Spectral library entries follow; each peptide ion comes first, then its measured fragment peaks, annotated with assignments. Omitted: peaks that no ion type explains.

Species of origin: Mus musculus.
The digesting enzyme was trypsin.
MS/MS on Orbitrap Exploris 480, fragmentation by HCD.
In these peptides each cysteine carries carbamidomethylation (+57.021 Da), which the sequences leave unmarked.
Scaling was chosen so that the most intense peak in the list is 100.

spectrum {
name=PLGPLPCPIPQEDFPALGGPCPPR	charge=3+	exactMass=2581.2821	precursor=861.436
{"mz": 120.081, "i": 48} = Imm-F
{"mz": 141.103, "i": 11} = internal PA-CO
{"mz": 169.097, "i": 22} = internal PA
{"mz": 175.118, "i": 6} = y1
{"mz": 183.150, "i": 13} = a2
{"mz": 226.119, "i": 20} = internal PQ
{"mz": 242.149, "i": 9} = internal ALG
{"mz": 355.161, "i": 11} = internal PQE
{"mz": 369.225, "i": 13} = y3
{"mz": 450.307, "i": 7} = a5
{"mz": 468.228, "i": 10} = internal PLPC
{"mz": 470.188, "i": 46} = internal PQED
{"mz": 478.305, "i": 21} = b5
{"mz": 511.267, "i": 42} = y10^2+
{"mz": 584.805, "i": 7} = y11^2+
{"mz": 626.305, "i": 17} = y5
{"mz": 683.328, "i": 34} = y6
{"mz": 735.391, "i": 23} = b7
{"mz": 740.353, "i": 86} = y7
{"mz": 819.390, "i": 21} = y15^2+
{"mz": 853.436, "i": 32} = y8
{"mz": 924.476, "i": 19} = y9
{"mz": 945.523, "i": 100} = b9
{"mz": 1021.526, "i": 92} = y10
{"mz": 1168.594, "i": 10} = y11
{"mz": 1414.708, "i": 25} = b13
{"mz": 1561.772, "i": 26} = b14
}
Reliability: near certain

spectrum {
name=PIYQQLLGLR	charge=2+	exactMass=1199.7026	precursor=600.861
{"mz": 136.076, "i": 21} = Imm-Y
{"mz": 171.112, "i": 3} = internal LG
{"mz": 175.119, "i": 11} = y1
{"mz": 183.149, "i": 68} = a2
{"mz": 211.144, "i": 34} = b2
{"mz": 288.204, "i": 3} = y2
{"mz": 345.227, "i": 10} = y3
{"mz": 374.207, "i": 7} = b3
{"mz": 458.309, "i": 9} = y4
{"mz": 502.265, "i": 4} = b4
{"mz": 571.395, "i": 9} = y5
{"mz": 682.414, "i": 3} = y6-NH3
{"mz": 699.450, "i": 21} = y6
{"mz": 810.488, "i": 4} = y7-NH3
{"mz": 827.509, "i": 29} = y7
{"mz": 973.538, "i": 6} = y8-NH3
{"mz": 990.573, "i": 100} = y8
{"mz": 1103.651, "i": 15} = y9
}
Reliability: near certain

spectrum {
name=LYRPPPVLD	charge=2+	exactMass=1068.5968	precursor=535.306
{"mz": 134.045, "i": 6} = y1
{"mz": 136.076, "i": 26} = Imm-Y
{"mz": 197.129, "i": 3} = internal PV
{"mz": 229.120, "i": 2} = y2-H2O
{"mz": 247.129, "i": 33} = y2
{"mz": 249.160, "i": 6} = a2
{"mz": 265.658, "i": 4} = b4^2+
{"mz": 314.184, "i": 23} = b5^2+
{"mz": 362.711, "i": 24} = b6^2+
{"mz": 412.245, "i": 5} = b7^2+
{"mz": 433.256, "i": 16} = b3
{"mz": 468.788, "i": 4} = b8^2+
{"mz": 530.308, "i": 3} = b4
{"mz": 637.355, "i": 7} = y6
{"mz": 724.410, "i": 2} = b6
{"mz": 795.486, "i": 40} = a7
{"mz": 823.482, "i": 100} = b7
{"mz": 936.572, "i": 4} = b8
}
Reliability: near certain

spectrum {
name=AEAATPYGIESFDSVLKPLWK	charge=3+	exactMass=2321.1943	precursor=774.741
{"mz": 120.081, "i": 19} = Imm-F
{"mz": 129.102, "i": 9} = y1-H2O
{"mz": 136.076, "i": 9} = Imm-Y
{"mz": 143.081, "i": 7} = internal AA
{"mz": 147.113, "i": 10} = y1
{"mz": 159.092, "i": 6} = Imm-W
{"mz": 171.113, "i": 6} = internal GI
{"mz": 173.092, "i": 44} = a2
{"mz": 199.107, "i": 6} = internal TP
{"mz": 201.087, "i": 69} = b2
{"mz": 233.127, "i": 9} = internal PY-CO
{"mz": 244.130, "i": 11} = a3
{"mz": 261.123, "i": 7} = internal PY
{"mz": 272.124, "i": 56} = b3
{"mz": 315.168, "i": 8} = a4
{"mz": 318.146, "i": 13} = internal PYG
{"mz": 333.193, "i": 13} = y2
{"mz": 343.161, "i": 15} = b4
{"mz": 373.171, "i": 7} = internal EAAT
{"mz": 426.198, "i": 10} = b5-H2O
{"mz": 431.227, "i": 8} = internal PYGI
{"mz": 444.210, "i": 12} = b5
{"mz": 543.330, "i": 48} = y4
{"mz": 560.274, "i": 9} = internal PYGIE
{"mz": 671.427, "i": 13} = y5
{"mz": 724.899, "i": 6} = y12^2+
{"mz": 784.513, "i": 12} = y6
{"mz": 809.947, "i": 19} = y14^2+
{"mz": 891.486, "i": 14} = y15^2+
{"mz": 931.004, "i": 7} = y16-H2O^2+
{"mz": 931.491, "i": 6} = y16-NH3^2+
{"mz": 940.005, "i": 100} = y16^2+
{"mz": 970.618, "i": 10} = y8
{"mz": 990.529, "i": 28} = y17^2+
{"mz": 1026.042, "i": 7} = y18^2+
{"mz": 1052.554, "i": 5} = y19-H2O^2+
{"mz": 1061.569, "i": 9} = y19^2+
{"mz": 1085.638, "i": 11} = y9
{"mz": 1232.704, "i": 7} = y10
{"mz": 1319.735, "i": 18} = y11
{"mz": 1448.782, "i": 18} = y12
{"mz": 1618.885, "i": 6} = y14
}
Reliability: near certain

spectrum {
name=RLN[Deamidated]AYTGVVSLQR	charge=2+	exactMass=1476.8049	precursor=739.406
{"mz": 136.076, "i": 9} = Imm-Y
{"mz": 157.109, "i": 3} = y1-H2O
{"mz": 175.119, "i": 15} = y1
{"mz": 201.124, "i": 4} = internal SL
{"mz": 242.198, "i": 3} = a2
{"mz": 270.193, "i": 13} = b2
{"mz": 286.151, "i": 3} = y2-NH3
{"mz": 368.196, "i": 7} = b3-NH3
{"mz": 385.220, "i": 98} = b3
{"mz": 730.405, "i": 7} = precursor-H2O^2+
{"mz": 730.901, "i": 28} = precursor-NH3^2+
{"mz": 876.466, "i": 4} = b8
{"mz": 975.526, "i": 5} = b9
{"mz": 1093.600, "i": 100} = y10
{"mz": 1190.623, "i": 4} = y11-H2O
{"mz": 1208.628, "i": 16} = y11
{"mz": 1303.708, "i": 6} = b12
{"mz": 1321.714, "i": 3} = y12
}
Reliability: very likely